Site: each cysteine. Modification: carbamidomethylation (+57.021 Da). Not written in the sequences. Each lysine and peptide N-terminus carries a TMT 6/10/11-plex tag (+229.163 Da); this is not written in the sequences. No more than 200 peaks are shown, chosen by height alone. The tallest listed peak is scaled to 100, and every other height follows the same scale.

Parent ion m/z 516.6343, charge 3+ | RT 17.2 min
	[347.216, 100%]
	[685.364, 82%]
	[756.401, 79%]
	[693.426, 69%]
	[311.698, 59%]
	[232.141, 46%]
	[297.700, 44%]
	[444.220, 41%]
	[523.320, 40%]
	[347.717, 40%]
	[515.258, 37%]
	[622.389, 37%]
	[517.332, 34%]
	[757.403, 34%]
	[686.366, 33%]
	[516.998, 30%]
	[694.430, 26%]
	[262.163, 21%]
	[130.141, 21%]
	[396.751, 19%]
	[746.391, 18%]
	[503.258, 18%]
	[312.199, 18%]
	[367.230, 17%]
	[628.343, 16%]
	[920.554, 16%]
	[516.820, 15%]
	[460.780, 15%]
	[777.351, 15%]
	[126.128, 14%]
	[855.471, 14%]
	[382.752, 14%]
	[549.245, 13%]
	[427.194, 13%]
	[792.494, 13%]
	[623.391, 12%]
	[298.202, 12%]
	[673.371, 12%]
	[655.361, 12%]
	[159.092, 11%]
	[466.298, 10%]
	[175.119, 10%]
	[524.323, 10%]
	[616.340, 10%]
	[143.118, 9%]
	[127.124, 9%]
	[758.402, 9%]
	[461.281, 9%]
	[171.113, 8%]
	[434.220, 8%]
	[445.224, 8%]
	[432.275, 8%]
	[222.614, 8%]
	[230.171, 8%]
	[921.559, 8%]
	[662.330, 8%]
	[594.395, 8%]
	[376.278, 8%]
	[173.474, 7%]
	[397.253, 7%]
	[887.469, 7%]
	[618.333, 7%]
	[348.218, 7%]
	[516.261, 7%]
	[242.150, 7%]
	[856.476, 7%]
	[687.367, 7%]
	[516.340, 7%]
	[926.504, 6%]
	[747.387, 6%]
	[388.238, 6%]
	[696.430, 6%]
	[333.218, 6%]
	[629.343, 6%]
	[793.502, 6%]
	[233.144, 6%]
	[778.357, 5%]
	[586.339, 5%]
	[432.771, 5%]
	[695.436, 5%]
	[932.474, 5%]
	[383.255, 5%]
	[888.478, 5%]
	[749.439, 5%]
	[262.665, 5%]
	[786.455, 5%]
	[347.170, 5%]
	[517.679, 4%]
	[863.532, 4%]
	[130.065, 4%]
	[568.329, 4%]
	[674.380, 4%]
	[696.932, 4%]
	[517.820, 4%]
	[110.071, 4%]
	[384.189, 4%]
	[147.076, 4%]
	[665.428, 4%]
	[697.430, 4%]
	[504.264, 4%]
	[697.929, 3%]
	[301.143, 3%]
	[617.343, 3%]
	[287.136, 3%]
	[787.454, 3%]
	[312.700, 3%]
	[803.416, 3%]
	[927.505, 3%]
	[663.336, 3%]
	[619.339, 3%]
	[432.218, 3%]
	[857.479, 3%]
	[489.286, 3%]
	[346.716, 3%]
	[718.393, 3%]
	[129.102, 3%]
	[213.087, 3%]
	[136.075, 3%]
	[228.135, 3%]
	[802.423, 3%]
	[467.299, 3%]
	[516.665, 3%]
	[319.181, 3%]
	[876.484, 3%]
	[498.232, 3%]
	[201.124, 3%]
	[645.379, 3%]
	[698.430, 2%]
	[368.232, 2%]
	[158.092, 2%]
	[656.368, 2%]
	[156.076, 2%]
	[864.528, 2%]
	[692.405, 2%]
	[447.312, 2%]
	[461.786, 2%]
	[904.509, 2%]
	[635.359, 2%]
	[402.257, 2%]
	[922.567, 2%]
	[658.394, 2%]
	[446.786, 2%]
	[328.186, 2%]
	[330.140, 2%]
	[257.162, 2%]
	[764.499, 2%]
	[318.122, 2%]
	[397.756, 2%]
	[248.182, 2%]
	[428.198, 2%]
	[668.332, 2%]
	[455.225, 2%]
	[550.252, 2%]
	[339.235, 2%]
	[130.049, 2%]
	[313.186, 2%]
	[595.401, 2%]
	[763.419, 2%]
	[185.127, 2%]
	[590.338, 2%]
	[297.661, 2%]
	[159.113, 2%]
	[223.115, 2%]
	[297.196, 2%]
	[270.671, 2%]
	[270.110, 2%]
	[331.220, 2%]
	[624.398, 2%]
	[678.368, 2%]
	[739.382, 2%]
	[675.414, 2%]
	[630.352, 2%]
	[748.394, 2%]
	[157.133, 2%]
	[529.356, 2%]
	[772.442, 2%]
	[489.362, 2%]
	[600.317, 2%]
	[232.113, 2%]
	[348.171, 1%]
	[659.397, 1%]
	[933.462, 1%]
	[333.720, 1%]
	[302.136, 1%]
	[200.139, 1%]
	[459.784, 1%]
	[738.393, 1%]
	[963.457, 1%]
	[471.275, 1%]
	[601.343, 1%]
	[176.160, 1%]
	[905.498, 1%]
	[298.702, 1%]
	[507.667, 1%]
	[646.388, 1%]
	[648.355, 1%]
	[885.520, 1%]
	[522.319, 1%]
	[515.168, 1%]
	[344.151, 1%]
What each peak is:
175.119	y1 +R
232.141	y2 +G
347.170	y3 +D
444.220	y4 +P
222.614	y4^2
628.343	y6 +LA
685.364	y7 +G
756.401	y8 +A
855.471	y9 +V
926.504	y10 +A
367.230	b1 +H
466.298	b2 +V
523.320	b3 +G
262.163	b3^2
622.389	b4 +V
311.698	b4^2
693.426	b5 +A
347.216	b5^2
792.494	b6 +V
396.751	b6^2
863.532	b7 +A
920.554	b8 +G
460.780	b8^2
158.092	y1-NH3
330.140	y3-NH3
427.194	y4-NH3
498.232	y5-NH3
668.332	y7-NH3
738.393	y8-H2O
675.414	b5-H2O
339.235	a1
594.395	a4
665.428	a5
764.499	a6
143.118	VA-CO internal
157.133	LA-CO internal
171.113	VA internal
185.127	LA internal
213.087	PD internal
228.135	GVA internal
242.150	AVA internal
270.110	PDG internal
313.186	AGLA internal
110.071	immonium H
230.171	cleaved tag
126.128	reporter ion
127.124	reporter ion
130.141	reporter ion
223.115	y4^2 isotope
233.144	y2 isotope
262.665	b3^2 isotope
312.199	b4^2 isotope
312.700	b4^2 2nd isotope
347.717	b5^2 isotope
348.171	y3 isotope
348.218	b5^2 2nd isotope
368.232	b1 isotope
397.253	b6^2 isotope
397.756	b6^2 2nd isotope
428.198	y4-NH3 isotope
445.224	y4 isotope
461.281	b8^2 isotope
461.786	b8^2 2nd isotope
467.299	b2 isotope
524.323	b3 isotope
595.401	a4 isotope
623.391	b4 isotope
624.398	b4 2nd isotope
629.343	y6 isotope
630.352	y6 2nd isotope
686.366	y7 isotope
687.367	y7 2nd isotope
694.430	b5 isotope
695.436	b5 2nd isotope
757.403	y8 isotope
758.402	y8 2nd isotope
793.502	b6 isotope
856.476	y9 isotope
857.479	y9 2nd isotope
864.528	b7 isotope
921.559	b8 isotope
922.567	b8 2nd isotope
927.505	y10 isotope
Proposed sequence: HVGVAVAGLAPDGR (almost certain)
Modified residues: only the fixed ones | Chemical formula: C65[13C]4H115N20[15N]O19 | Share of listed intensity explained: 66% | Cleavages seen: 12 of 13 | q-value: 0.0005 | Species: Chlamydomonas reinhardtii | Precursor neutral mass: 1546.881 Da | Order not fixed by the main ion series: L9-A10

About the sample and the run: The biological material was derived from Chlamydomonas reinhardtii. Sample conditions: material: extracellular vesicles from culture medium. Digestion of the proteins employed trypsin. Precursors were fragmented using HCD; instrument: Orbitrap Fusion.